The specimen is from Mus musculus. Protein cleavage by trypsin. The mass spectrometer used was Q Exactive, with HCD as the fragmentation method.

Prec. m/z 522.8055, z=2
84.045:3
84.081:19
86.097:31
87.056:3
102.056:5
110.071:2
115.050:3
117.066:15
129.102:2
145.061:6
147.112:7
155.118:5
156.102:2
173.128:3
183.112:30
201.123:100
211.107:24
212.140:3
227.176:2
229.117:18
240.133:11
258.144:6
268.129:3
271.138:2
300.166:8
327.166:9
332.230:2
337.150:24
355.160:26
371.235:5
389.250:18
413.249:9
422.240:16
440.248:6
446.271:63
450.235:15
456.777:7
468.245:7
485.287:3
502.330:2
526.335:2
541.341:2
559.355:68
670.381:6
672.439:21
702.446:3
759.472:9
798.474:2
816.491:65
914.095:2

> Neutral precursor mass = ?
1043.596 Da [(m/z − 1.00728) × 2].

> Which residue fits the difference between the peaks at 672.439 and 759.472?
The difference is 87.033, which corresponds to serine (S), residue mass 87.032.

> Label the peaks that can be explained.
a2 = 201.123 | y4 = 559.355 | y7 = 816.491 | y3 = 446.271 | Imm-L/I = 86.097 | b4-H2O = 355.160 | b2-H2O = 211.107 | y5 = 672.439 | Imm-K-NH3 = 84.081 | b2 = 229.117 | y2 = 389.250 | GS-CO internal = 117.066 | y6 = 759.472 | IGK(gg) internal = 413.249 | GK(gg) internal = 300.166 | y1 = 147.112 | b5-H2O = 468.245 | a3 = 258.144 | GS internal = 145.061 | y6-H2O^2+ = 371.235 | a1 = 102.056 | b3-H2O = 268.129 | Imm-E-H2O = 84.045 | y1-H2O = 129.102 | y7-H2O = 798.474 | IIGK(gg) internal = 526.335 | y4-H2O = 541.341 | II internal = 227.176

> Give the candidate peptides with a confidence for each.
EVGSIIGK(gg)K
Confidence: almost certain, 99%